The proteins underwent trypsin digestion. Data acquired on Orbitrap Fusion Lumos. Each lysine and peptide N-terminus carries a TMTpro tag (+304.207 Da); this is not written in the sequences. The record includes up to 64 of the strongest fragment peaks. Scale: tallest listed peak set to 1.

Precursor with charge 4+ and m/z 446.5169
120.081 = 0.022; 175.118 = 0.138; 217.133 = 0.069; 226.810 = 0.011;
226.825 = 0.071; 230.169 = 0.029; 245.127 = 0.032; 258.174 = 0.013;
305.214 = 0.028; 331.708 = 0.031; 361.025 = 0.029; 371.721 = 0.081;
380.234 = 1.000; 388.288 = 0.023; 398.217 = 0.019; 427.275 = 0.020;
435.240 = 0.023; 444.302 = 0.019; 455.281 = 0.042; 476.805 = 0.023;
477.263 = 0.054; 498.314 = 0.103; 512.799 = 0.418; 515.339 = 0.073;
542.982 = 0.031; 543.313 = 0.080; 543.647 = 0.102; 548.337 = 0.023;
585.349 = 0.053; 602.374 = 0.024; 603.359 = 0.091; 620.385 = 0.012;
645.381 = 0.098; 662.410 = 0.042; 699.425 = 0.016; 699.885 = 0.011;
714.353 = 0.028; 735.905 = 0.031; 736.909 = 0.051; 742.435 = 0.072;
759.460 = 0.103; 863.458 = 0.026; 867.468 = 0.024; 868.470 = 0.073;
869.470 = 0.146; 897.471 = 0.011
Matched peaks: 175.12 (y1 +R); 444.30 (y3 +LR); 515.34 (y4 +A); 258.17 (y4^2); 662.41 (y5 +F); 331.71 (y5^2); 759.46 (y6 +P); 380.23 (y6^2); 477.26 (b2 +GD); 455.28 (b3^2 +K); 512.80 (b4^2 +D); 427.28 (y3-17); 498.31 (y4-17); 645.38 (y5-17); 742.44 (y6-17); 371.72 (y6-17^2); 217.13 (int(PF-28)); 245.13 (int(PF)); 548.34 (int(DK)); 585.35 (int(PFALR)); 120.08 (Imm-F); 305.21 (tag ion)
ID: GDKDPFALRR [very strong, 99%]
Modified residues: only the fixed ones | Molecular formula: C67[13C]14H133N19[15N]4O21 | Calculated monoisotopic mass: 1782.0397 Da | Cleavages seen: 7 of 9